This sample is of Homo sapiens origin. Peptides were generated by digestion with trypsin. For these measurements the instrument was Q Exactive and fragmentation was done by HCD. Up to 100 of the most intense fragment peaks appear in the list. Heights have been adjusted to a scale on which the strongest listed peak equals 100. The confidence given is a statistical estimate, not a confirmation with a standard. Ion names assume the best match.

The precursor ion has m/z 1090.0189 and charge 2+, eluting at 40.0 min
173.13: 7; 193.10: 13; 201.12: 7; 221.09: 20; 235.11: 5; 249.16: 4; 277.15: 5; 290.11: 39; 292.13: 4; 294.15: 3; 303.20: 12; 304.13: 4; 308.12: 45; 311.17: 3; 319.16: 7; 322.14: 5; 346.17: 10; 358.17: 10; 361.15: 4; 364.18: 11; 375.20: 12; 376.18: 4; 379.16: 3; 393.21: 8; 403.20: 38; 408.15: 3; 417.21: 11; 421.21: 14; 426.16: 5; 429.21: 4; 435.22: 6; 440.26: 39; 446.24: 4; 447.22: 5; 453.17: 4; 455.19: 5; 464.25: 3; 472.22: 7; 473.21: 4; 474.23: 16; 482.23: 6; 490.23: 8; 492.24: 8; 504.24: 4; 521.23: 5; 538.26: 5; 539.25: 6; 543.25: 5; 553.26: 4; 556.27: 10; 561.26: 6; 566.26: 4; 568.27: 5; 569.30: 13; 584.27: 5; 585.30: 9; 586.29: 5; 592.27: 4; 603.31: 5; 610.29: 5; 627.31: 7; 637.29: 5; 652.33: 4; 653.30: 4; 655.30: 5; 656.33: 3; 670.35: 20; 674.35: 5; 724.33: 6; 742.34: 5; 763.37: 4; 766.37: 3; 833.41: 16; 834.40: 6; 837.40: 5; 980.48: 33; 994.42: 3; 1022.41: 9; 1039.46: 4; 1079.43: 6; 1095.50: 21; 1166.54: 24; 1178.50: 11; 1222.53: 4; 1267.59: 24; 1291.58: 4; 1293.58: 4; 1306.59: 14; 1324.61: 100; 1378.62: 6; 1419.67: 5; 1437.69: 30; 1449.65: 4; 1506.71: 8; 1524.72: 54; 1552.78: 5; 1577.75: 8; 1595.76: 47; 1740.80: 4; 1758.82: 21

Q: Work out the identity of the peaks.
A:
- 303.20: y3 +GVK
- 440.26: y4 +H
- 569.30: y5 +E
- 670.35: y6 +T
- 833.41: y7 +Y
- 980.48: y8 +F
- 1095.50: y9 +D
- 1166.54: y10 +A
- 1267.59: y11 +T
- 1324.61: y12 +G
- 1437.69: y13 +L
- 1524.72: y14 +S
- 1595.76: y15 +A
- 1758.82: y16 +Y
- 221.09: b2 +GY
- 308.12: b3 +S
- 421.21: b4 +L
- 584.27: b5 +Y
- 655.30: b6 +A
- 742.34: b7 +S
- 652.33: y6-H2O
- 1306.59: y12-H2O
- 1419.67: y13-H2O
- 1506.71: y14-H2O
- 1577.75: y15-H2O
- 1740.80: y16-H2O
- 290.11: b3-H2O
- 403.20: b4-H2O
- 566.26: b5-H2O
- 637.29: b6-H2O
- 724.33: b7-H2O
- 837.40: b8-H2O
- 193.10: a2
- 393.21: a4
- 556.27: a5
- 627.31: a6
- 173.13: int(SL-CO)
- 201.12: int(SL)
- 235.11: int(YA)
- 249.16: int(LY-CO)
- 277.15: int(LY)
- 294.15: int(HGV)
- 304.13: int(YAS-H2O)
- 322.14: int(YAS)
- 346.17: int(YSL-H2O)
- 364.18: int(YSL)
- 426.16: int(DFY)
- 435.22: int(SLYA)

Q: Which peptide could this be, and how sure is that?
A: GYSLYASLGTADFYTEHGVK (prob. 0.99)

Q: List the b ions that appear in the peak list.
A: b2, b3, b4, b5, b6 and b7.

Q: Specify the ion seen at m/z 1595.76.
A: That's y15 at m/z 1595.76, in other words the last 15 residues (ASLGTADFYTEHGVK), charge 1+.

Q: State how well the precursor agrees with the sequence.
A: We calculate m/z 1090.0208, so the error is -1.7 ppm.